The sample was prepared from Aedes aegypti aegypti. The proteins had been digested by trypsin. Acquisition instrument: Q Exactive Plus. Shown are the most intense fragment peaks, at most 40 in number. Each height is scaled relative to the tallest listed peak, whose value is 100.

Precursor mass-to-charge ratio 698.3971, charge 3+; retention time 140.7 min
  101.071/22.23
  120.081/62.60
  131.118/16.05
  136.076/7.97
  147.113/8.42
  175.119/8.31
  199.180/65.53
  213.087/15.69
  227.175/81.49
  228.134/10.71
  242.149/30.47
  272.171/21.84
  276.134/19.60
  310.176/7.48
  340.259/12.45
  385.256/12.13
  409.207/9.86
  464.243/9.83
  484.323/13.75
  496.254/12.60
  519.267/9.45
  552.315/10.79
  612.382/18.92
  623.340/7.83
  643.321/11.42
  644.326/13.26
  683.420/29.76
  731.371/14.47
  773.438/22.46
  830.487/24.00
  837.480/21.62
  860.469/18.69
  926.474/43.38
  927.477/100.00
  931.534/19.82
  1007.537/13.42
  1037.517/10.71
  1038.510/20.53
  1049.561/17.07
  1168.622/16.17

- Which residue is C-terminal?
  R = arginine.

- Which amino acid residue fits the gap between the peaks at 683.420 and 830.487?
  Gap of 147.067 observed, consistent with residue mass 147.068 for phenylalanine (F).

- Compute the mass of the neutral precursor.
  2092.169 Da, found by subtracting 1.00728 from the m/z and multiplying the difference by 3.

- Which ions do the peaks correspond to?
  y1 +R 175.119; y2 +P 272.171; y3 +I 385.256; y4 +V 484.323; y5 +Q 612.382; y6 +A 683.420; y7 +F 830.487; y8 +T 931.534; b5 552.315; b8 +ITA 837.480; b10 +PD 1049.561; imm Q 101.071; imm F 120.081

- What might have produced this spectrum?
  IPVQNITAPDITFAQVIPR
Reliability: 0.99
Probably co-isolated: FQINLDVQQFSPTEISVK (3+), giving y1 147.113; b2 276.134; b6 731.371; y7 773.438; y8 860.469; y9 1007.537